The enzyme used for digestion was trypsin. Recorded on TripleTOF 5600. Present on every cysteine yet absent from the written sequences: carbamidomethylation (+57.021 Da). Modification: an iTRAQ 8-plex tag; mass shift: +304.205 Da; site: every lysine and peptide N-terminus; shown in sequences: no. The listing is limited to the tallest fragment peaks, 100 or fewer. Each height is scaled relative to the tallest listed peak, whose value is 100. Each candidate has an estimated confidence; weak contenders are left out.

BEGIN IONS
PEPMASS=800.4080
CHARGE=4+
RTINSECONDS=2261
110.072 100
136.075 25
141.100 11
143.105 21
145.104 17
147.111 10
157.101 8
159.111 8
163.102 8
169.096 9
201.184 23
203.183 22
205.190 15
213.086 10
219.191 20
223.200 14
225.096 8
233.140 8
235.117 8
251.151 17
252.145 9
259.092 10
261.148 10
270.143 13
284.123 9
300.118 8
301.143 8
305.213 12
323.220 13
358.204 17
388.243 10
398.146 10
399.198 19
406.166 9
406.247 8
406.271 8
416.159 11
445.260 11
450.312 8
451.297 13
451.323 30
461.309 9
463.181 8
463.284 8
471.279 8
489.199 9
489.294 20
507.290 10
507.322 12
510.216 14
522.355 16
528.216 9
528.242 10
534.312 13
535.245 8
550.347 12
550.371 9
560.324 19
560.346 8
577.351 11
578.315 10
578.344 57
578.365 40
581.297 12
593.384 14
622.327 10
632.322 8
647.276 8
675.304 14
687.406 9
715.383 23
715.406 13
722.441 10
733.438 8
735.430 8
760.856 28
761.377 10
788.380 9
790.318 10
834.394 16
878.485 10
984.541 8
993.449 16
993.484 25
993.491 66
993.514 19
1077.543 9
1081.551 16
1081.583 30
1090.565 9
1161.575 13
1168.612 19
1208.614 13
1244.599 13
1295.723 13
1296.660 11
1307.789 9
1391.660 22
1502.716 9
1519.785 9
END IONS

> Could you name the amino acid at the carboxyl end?
Lysine [K].

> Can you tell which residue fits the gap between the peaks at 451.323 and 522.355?
Spacing 71.032 -> alanine (A), residue mass 71.037.

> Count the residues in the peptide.
The peptide is 23 residues long.

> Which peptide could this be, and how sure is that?
TTAHYDPATEEFILHSPDFEAAK
ID confidence: near certain, 99%
Next best: none

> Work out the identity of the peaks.
110.072 immonium H
136.075 immonium Y
270.143 internal PAT
284.123 internal DPA
300.118 internal SPD
305.213 cleaved tag
358.204 b4^2+
416.159 internal HYD
451.323 y1
463.181 internal DFEA
489.199 internal PDFE
489.294 b2-18
522.355 y2
550.347 a3
560.324 b3-18
578.344 b3
581.297 b8^2+
593.384 y3
687.406 a4
715.406 b4
722.441 y4
760.856 b11^2+
834.394 b12^2+
984.541 y6
993.491 b6
1081.583 y7
1090.565 b7
1161.575 b8
1168.612 y8
1244.599 b9-18
1391.660 b10
1502.716 b11-18

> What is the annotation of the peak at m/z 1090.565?
The ion b7 gives the peak at m/z 1090.565; it corresponds to the first 7 residues (TTAHYDP), charge 1+.

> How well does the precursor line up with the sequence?
The theoretical m/z is 800.4105, which gives an error of -3.2 ppm.

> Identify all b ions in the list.
b3, b4, b6, b7, b8, b10, b11 and b12.